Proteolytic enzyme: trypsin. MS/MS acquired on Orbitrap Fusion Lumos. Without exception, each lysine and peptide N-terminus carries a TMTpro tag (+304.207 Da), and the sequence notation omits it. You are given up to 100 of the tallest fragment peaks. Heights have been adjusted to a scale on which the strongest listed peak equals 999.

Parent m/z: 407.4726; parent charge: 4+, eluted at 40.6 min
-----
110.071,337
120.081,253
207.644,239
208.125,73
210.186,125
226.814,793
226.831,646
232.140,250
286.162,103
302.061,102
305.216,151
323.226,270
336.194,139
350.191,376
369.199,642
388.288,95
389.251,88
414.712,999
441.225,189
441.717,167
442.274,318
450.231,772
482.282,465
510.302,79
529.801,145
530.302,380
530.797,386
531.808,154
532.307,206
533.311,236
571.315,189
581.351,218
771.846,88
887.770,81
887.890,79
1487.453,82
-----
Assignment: HEQEAFVLHGR
Certainty: secure, 99%
Modifications: only the fixed ones
Precursor mass error: +0.9 ppm
Explained intensity: 55%
Bond coverage: 9 of 10
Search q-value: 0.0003
Peak identities:
mz,ion
232.140,y2
369.199,y3
482.282,y4
581.351,y5
442.274,b1
571.315,b2
286.162,b2^2+
350.191,b3^2+
414.712,b4^2+
450.231,b5^2+
441.225,b5-H2O^2+
441.717,b5-NH3^2+
110.071,Imm-H
120.081,Imm-F
305.216,tag ion